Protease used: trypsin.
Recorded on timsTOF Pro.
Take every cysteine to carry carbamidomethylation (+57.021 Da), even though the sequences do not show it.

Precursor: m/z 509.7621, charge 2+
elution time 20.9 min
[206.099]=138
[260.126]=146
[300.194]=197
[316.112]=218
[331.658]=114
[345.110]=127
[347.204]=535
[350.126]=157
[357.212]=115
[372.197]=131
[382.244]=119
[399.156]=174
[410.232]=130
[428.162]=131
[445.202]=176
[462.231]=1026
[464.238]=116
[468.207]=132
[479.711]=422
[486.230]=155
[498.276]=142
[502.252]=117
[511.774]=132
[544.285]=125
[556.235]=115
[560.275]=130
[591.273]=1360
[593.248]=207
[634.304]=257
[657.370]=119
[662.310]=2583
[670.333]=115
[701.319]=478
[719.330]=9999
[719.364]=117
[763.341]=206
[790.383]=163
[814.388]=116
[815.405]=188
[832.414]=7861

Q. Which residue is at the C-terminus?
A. R (arginine).

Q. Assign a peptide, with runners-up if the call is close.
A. SVLGAEDATR, confident

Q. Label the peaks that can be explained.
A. 300.194 (b3); 316.112 (int. AED); 331.658 (y6^2+); 347.204 (y3); 357.212 (b4); 445.202 (y4-NH3); 462.231 (y4); 591.273 (y5); 662.310 (y6); 701.319 (y7-H2O); 719.330 (y7); 832.414 (y8)

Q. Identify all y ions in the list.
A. y3, y4, y5, y6, y7 and y8.